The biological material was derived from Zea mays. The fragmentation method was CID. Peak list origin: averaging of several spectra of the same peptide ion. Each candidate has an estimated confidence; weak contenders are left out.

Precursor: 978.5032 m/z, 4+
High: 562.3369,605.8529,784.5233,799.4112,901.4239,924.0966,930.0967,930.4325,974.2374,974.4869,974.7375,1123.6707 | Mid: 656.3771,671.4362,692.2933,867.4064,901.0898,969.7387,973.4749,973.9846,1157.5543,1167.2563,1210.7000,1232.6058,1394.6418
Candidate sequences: {"(ac)-SVWNYVVTAHKPTSVSHSC(cam)VGNFTSPNQLNLIIAK": "35%", "SVWNYVVTAHK(ac)PTSVSHSC(cam)VGNFTSPNQLNLIIAK": "20%"}
Positional isomers that this scan does not fully resolve.
What each peak is (top candidate): y6 671.4362, y7 784.5233, y10 1123.6707, y10^2 562.3369, y11 1210.7000, y11^2 605.8529, y12^2 656.3771, b5 692.2933, b23^3 867.4064, b24^3 901.0898, b25^2 1394.6418, b25^3 930.0967, precursor-H2O^4 973.9846, precursor-NH3^4 974.2374, b24^3 13C 901.4239, b25^3 13C 930.4325, precursor-NH3^4 13C 974.4869, precursor-NH3^4 13C2 974.7375